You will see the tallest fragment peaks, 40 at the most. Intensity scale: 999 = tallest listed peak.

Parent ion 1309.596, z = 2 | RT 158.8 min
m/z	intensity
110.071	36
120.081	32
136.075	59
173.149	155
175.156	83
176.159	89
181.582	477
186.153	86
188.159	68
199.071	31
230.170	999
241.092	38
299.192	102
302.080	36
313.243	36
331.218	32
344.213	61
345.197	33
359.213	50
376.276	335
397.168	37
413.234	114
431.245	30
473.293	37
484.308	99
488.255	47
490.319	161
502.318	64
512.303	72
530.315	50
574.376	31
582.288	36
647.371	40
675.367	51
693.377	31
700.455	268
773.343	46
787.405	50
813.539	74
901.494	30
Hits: {"(+229.16)-S(+79.97)NVYS(+79.97)S(+79.97)IEQVNDLPLNK(+229.16)": "85%"}
Modifications: a TMT 6/10/11-plex tag on the N-terminus, phosphorylation on S1, phosphorylation on S5, phosphorylation on S6 and a TMT 6/10/11-plex tag on K17
Chemical formula: C99[13C]8H177N24[15N]2O43P3
Share of listed intensity explained: 54%
Backbone bonds with an ion: 6 of 16
Protein match: Putative E3 ubiquitin-protein ligase protein PFF1365c (PFF1365c, C6KTB7)
Protein positions: 2305-2321
Neutral mass: 2617.177 Da
Order taken from the database: N2-Y4, S5-D12, P14-L15
Fragment assignments:
110.071	36	none
120.081	32	none
136.075	59	Imm-Y
173.149	155	none
175.156	83	none
176.159	89	none
181.582	477	none
186.153	86	none
188.159	68	none
199.071	31	none
230.170	999	whole tag
241.092	38	none
299.192	102	none
302.080	36	none
313.243	36	none
331.218	32	none
344.213	61	none
345.197	33	none
359.213	50	none
376.276	335	y1
397.168	37	b1
413.234	114	b2-H3PO4
431.245	30	none
473.293	37	y2-NH3
484.308	99	none
488.255	47	none
490.319	161	y2
502.318	64	none
512.303	72	b3-H3PO4
530.315	50	none
574.376	31	none
582.288	36	a3
647.371	40	none
675.367	51	b4-H3PO4
693.377	31	none
700.455	268	y4
773.343	46	b4
787.405	50	none
813.539	74	y5
901.494	30	none

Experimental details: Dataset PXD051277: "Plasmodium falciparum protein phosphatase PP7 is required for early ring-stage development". The biological material was derived from Plasmodium falciparum 3D7. Protease for the digest: trypsin. Spectra from Orbitrap Eclipse, fragmentation method HCD.